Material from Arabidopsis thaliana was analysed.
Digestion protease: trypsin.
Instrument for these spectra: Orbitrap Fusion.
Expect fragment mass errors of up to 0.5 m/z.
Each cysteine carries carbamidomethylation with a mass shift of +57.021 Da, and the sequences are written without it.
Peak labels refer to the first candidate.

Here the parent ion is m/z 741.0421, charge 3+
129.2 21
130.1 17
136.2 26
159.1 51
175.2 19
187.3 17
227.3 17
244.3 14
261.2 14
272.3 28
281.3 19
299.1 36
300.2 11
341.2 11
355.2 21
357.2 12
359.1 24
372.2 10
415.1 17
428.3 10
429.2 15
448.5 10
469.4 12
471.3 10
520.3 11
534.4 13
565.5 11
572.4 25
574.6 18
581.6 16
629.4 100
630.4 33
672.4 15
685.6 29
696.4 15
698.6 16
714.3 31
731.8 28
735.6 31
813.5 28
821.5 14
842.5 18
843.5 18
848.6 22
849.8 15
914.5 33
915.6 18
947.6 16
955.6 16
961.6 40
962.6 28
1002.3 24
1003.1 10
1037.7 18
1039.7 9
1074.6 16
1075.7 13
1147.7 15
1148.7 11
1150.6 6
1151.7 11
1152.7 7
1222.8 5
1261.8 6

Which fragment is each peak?
y1 175.2, y2 272.3, y5 572.4, y6 629.4, y8 813.5, y9 914.5, y10 1074.6, b4 520.3, b8 848.6, b9 961.6, b10 1147.7, b10++ 574.6, b10-H2O++ 565.5, Y immonium 136.2, W immonium 159.1, y6 isotope 630.4, b8 isotope 849.8, y9 isotope 915.6, b9 isotope 962.6, y10 isotope 1075.7, b10 isotope 1148.7

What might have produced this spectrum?
1. KYLDSLAGLWCTALGGNEPR - very high, 99%

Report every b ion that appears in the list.
b4, b8, b9 and b10.

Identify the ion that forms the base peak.
Ion: y6. m/z: 629.4. Corresponds to the last 6 residues (GGNEPR), charge 1+.

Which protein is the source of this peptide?
Gamma-aminobutyrate transaminase POP2, mitochondrial (POP2, Q94CE5), residues 88 to 107; number of other genes with the same peptide: 2.

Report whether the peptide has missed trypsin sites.
1 (after K1).